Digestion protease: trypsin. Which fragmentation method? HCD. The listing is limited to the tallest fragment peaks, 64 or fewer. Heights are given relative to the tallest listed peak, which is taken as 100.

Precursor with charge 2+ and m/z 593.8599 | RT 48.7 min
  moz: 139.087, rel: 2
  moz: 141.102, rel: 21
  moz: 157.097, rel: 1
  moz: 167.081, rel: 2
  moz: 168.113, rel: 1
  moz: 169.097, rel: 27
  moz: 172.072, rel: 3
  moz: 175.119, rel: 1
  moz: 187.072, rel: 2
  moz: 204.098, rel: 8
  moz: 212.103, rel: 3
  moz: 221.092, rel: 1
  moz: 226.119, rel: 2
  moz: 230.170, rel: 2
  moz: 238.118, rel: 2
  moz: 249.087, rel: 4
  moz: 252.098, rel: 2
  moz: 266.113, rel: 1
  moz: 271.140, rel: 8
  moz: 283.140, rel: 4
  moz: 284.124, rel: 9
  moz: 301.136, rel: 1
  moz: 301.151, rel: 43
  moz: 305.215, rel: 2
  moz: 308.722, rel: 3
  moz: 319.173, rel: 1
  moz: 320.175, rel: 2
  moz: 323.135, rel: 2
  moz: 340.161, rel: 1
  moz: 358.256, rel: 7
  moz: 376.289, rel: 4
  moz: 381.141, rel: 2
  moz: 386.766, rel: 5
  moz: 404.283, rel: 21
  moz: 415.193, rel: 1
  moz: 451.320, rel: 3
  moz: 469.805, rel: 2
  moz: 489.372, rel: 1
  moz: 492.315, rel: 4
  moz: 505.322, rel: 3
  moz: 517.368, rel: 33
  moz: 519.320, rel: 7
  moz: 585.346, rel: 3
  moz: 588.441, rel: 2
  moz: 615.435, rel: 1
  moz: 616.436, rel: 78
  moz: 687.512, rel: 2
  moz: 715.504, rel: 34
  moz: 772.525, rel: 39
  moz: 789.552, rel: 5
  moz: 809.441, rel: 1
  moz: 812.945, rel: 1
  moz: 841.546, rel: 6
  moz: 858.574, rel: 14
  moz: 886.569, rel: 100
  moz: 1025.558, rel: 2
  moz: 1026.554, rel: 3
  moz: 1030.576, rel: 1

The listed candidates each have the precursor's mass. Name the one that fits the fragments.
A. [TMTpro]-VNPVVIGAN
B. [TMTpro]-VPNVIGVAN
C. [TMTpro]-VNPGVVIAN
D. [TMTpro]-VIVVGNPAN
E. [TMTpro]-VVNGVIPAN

Option D.

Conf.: 99%
Peak labels: 141.102 [internal-PA-28], 157.097 [internal-VG], 169.097 [internal-PA], 172.072 [internal-GN], 187.072 [y2-17], 204.098 [y2], 212.103 [internal-NP], 271.140 [internal-VGN], 283.140 [y3-18], 284.124 [y3-17], 301.151 [y3], 305.215 [cleaved tag], 340.161 [internal-GNPA], 376.289 [a1], 404.283 [b1], 415.193 [y4], 489.372 [a2], 517.368 [b2], 585.346 [parent-17^2], 588.441 [a3], 616.436 [b3], 687.512 [a4], 715.504 [b4], 772.525 [b5], 858.574 [a6], 886.569 [b6]